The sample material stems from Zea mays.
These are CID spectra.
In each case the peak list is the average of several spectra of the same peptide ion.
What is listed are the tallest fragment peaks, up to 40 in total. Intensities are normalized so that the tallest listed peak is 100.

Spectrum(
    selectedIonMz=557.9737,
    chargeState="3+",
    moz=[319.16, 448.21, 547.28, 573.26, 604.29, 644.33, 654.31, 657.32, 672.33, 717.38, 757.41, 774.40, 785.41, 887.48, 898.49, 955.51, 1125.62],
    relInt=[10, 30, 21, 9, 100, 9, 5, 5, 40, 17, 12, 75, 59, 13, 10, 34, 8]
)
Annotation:
mz,ion
319.16,y3 +GSR
448.21,y4 +E
547.28,y5 +V
604.29,y6 +G
717.38,y7 +L
774.40,y8 +G
887.48,y9 +L
573.26,b4
672.33,b5 +V
785.41,b6 +L
898.49,b7 +L
955.51,b8 +G
1125.62,b10 +LG
654.31,b5-H2O
644.33,a5
757.41,a6
Proposed sequence: KWEEVLLGLGVEGSR 0.99
Calculated mass: 1670.8992 Da; Stretches of unproven order: K1-E4, G13-R15